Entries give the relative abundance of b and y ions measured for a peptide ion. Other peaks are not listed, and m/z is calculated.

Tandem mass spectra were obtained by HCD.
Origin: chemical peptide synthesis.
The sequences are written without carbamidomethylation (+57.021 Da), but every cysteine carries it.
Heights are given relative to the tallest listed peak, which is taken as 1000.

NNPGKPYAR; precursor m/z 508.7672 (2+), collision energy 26
BEGIN PEAKS
- mz[394.724]=1000 = y7(2+)
- mz[788.441]=903 = y7
- mz[506.272]=665 = y4
- mz[229.093]=352 = b2
- mz[451.746]=267 = y8(2+)
- mz[691.389]=122 = y6
- mz[634.367]=63 = y5
- mz[326.146]=28 = b3
- mz[902.484]=19 = y8
- mz[175.119]=19 = y1
- mz[383.167]=13 = b4
END PEAKS

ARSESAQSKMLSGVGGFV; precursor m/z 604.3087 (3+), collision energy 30
BEGIN PEAKS
- mz[773.886]=1000 = b16(2+)
- mz[265.155]=674 = y2
- mz[730.348]=664 = b7
- mz[118.086]=648 = y1
- mz[667.330]=581 = b13(2+)
- mz[817.380]=408 = b8
- mz[602.289]=382 = b6
- mz[716.864]=264 = b14(2+)
- mz[847.420]=260 = b17(2+)
- mz[531.252]=183 = b5
- mz[595.303]=144 = b11(2+)
- mz[444.220]=131 = b4
- mz[538.761]=123 = b10(2+)
- mz[745.375]=119 = b15(2+)
- mz[622.320]=100 = y7
- mz[638.819]=92 = b12(2+)
- mz[945.475]=92 = b9
- mz[379.198]=83 = y4
- mz[473.241]=59 = b9(2+)
- mz[228.146]=41 = b2
END PEAKS

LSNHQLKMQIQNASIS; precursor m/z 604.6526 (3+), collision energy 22
BEGIN PEAKS
- mz[797.412]=1000 = b14(2+)
- mz[853.954]=250 = b15(2+)
- mz[753.896]=216 = b13(2+)
- mz[106.050]=176 = y1
- mz[219.134]=119 = y2
- mz[661.356]=92 = b11(2+)
- mz[718.377]=69 = b12(2+)
- mz[201.123]=47 = b2
- mz[693.368]=35 = b6
- mz[597.327]=27 = b10(2+)
- mz[306.166]=16 = y3
- mz[540.785]=9 = b9(2+)
- mz[952.503]=6 = b8
- mz[452.225]=6 = b4
END PEAKS

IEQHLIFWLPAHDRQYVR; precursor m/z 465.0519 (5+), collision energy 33
BEGIN PEAKS
- mz[571.297]=1000 = y9(2+)
- mz[522.770]=124 = y8(2+)
- mz[627.839]=122 = y10(2+)
- mz[381.200]=106 = y9(3+)
- mz[487.252]=95 = y7(2+)
- mz[175.119]=94 = y1
- mz[621.336]=84 = b5
- mz[720.878]=68 = y11(2+)
- mz[508.251]=66 = b4
- mz[361.209]=52 = y5(2+)
- mz[794.413]=34 = y12(2+)
- mz[418.722]=29 = y6(2+)
- mz[243.134]=26 = b2
- mz[734.420]=25 = b6
- mz[881.488]=24 = b7
- mz[325.170]=20 = y7(3+)
- mz[565.309]=15 = y4
- mz[639.356]=13 = b10(2+)
- mz[534.281]=12 = b13(3+)
- mz[534.287]=12 = b8(2+)
- mz[311.171]=12 = b5(2+)
- mz[371.193]=9 = b3
- mz[274.187]=9 = y2
- mz[437.251]=7 = y3
- mz[586.314]=7 = b14(3+)
- mz[850.955]=7 = y13(2+)
- mz[605.334]=5 = y14(3+)
- mz[254.629]=4 = b4(2+)
END PEAKS

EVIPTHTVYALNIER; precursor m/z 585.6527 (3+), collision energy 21
BEGIN PEAKS
- mz[707.378]=1000 = y12(2+)
- mz[763.920]=316 = y13(2+)
- mz[531.289]=241 = y4
- mz[229.118]=181 = b2
- mz[644.373]=125 = y5
- mz[878.473]=107 = y7
- mz[715.410]=106 = y6
- mz[439.740]=74 = y7(2+)
- mz[417.246]=61 = y3
- mz[322.690]=52 = y5(2+)
- mz[342.202]=47 = b3
- mz[304.162]=43 = y2
- mz[358.208]=29 = y6(2+)
- mz[608.328]=28 = y10(2+)
- mz[658.852]=27 = y11(2+)
- mz[266.148]=23 = y4(2+)
- mz[556.293]=23 = b10(2+)
- mz[175.119]=15 = y1
- mz[439.243]=10 = b8(2+)
- mz[877.478]=9 = b8
- mz[1111.578]=9 = b10
- mz[520.774]=8 = b9(2+)
- mz[1078.589]=8 = y9
- mz[977.541]=7 = y8
- mz[612.835]=7 = b11(2+)
- mz[813.454]=7 = y14(2+)
- mz[669.856]=6 = b12(2+)
- mz[677.362]=4 = b6
- mz[778.409]=4 = b7
- mz[389.708]=4 = b7(2+)
- mz[1040.541]=3 = b9
- mz[726.398]=3 = b13(2+)
- mz[489.274]=2 = y8(2+)
END PEAKS

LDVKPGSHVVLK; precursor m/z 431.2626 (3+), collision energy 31
BEGIN PEAKS
- mz[836.499]=1000 = y8
- mz[418.753]=735 = y8(2+)
- mz[482.801]=425 = y9(2+)
- mz[589.848]=424 = y11(2+)
- mz[147.113]=408 = y1
- mz[229.118]=307 = b2
- mz[417.727]=281 = b8(2+)
- mz[467.261]=241 = b9(2+)
- mz[260.197]=208 = y2
- mz[458.334]=142 = y4
- mz[516.795]=132 = b10(2+)
- mz[532.335]=118 = y10(2+)
- mz[739.446]=99 = y7
- mz[359.265]=98 = y3
- mz[298.200]=52 = y5(2+)
- mz[834.447]=42 = b8
- mz[341.716]=32 = y6(2+)
- mz[697.388]=30 = b7
- mz[682.425]=29 = y6
- mz[595.393]=29 = y5
- mz[964.594]=23 = y9
- mz[1032.584]=21 = b10
END PEAKS

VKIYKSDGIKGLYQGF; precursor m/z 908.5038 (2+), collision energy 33
BEGIN PEAKS
- mz[228.171]=1000 = b2
- mz[341.255]=726 = b3
- mz[812.430]=421 = y7
- mz[1184.595]=377 = y11
- mz[1312.690]=279 = y12
- mz[166.086]=270 = y1
- mz[1475.753]=265 = y13
- mz[1004.578]=264 = b9
- mz[982.536]=249 = y9
- mz[351.166]=199 = y3
- mz[504.318]=192 = b4
- mz[1302.778]=170 = b12
- mz[632.413]=153 = b5
- mz[719.445]=137 = b6
- mz[1465.841]=119 = b13
- mz[1097.563]=118 = y10
- mz[1132.672]=108 = b10
- mz[858.970]=101 = y15(2+)
- mz[223.108]=95 = y2
- mz[797.454]=94 = b14(2+)
- mz[794.922]=91 = y14(2+)
- mz[595.351]=88 = b11(2+)
- mz[1588.837]=82 = y14
- mz[514.230]=82 = y4
- mz[651.893]=72 = b12(2+)
- mz[733.424]=69 = b13(2+)
- mz[891.493]=63 = b8
- mz[825.964]=60 = b15(2+)
- mz[1189.694]=54 = b11
- mz[738.380]=42 = y13(2+)
- mz[925.514]=40 = y8
- mz[656.848]=28 = y12(2+)
END PEAKS